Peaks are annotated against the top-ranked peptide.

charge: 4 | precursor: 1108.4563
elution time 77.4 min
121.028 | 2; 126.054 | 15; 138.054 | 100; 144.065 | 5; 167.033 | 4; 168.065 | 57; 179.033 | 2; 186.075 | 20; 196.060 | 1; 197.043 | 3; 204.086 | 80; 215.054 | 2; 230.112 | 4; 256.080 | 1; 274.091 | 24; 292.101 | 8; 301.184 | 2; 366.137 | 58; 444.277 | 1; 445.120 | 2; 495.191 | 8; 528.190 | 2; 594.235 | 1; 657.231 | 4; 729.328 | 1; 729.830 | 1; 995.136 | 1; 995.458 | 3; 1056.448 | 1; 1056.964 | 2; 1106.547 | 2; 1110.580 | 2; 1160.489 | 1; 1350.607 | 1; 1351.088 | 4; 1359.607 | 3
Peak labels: no assignments
Top candidate: unidentified
Precursor neutral mass: 4429.796 Da

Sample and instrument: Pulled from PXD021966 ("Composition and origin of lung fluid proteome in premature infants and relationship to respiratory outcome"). Source organism: Homo sapiens. Recorded for this sample: material: blood plasma; clinical group: intubated premature infant with lung injury. Digestion enzyme: trypsin. Fragment spectra were generated by HCD and measured on Q Exactive.